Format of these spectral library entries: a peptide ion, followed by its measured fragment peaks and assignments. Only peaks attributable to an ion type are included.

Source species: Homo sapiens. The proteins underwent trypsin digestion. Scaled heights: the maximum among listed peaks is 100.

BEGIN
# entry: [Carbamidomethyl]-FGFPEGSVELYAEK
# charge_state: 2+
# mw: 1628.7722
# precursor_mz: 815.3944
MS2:
[234.121]=6 a2
[262.116]=74 b2
[284.124]=3 internal PEG
[347.194]=4 y3
[381.191]=14 a3
[409.186]=32 b3
[510.257]=8 y4
[602.307]=4 y11-18(2+)
[611.304]=36 y11(2+)
[623.338]=3 y5
[635.286]=3 b5
[684.844]=12 y12(2+)
[685.342]=16 y12(2+) 13C
[752.389]=7 y6
[851.455]=6 y7
[938.497]=5 y8
[995.500]=13 y9
[1124.544]=7 y10
[1125.551]=7 y10 13C
[1221.601]=100 y11
[1425.687]=3 y13
[1426.694]=3 y13 13C
END
Reliability: strong, 90%

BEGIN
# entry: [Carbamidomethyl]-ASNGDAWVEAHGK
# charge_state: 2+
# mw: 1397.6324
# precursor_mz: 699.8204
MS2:
[204.135]=13 y2
[330.144]=6 b3
[341.190]=15 y3
[358.133]=13 internal NGDA
[387.161]=20 b4
[412.229]=48 y4
[484.177]=10 b5-18
[485.166]=13 b5-17
[502.186]=29 b5
[523.266]=14 y5-18
[535.251]=10 y10(2+)
[541.274]=100 y5
[556.195]=7 b6-17
[573.228]=20 b6
[583.275]=12 y11-18(2+)
[583.766]=15 y11-17(2+)
[592.271]=38 y11(2+)
[622.338]=7 y6-18
[627.284]=7 y12-17(2+)
[635.791]=20 y12(2+)
[640.339]=57 y6
[690.819]=7 precursor-18(2+)
[826.424]=43 y7
[897.453]=34 y8
[1012.489]=12 y9
[1069.505]=41 y10
[1183.550]=62 y11
[1252.583]=6 y12-18
[1270.586]=23 y12
END
Reliability: strong, 85%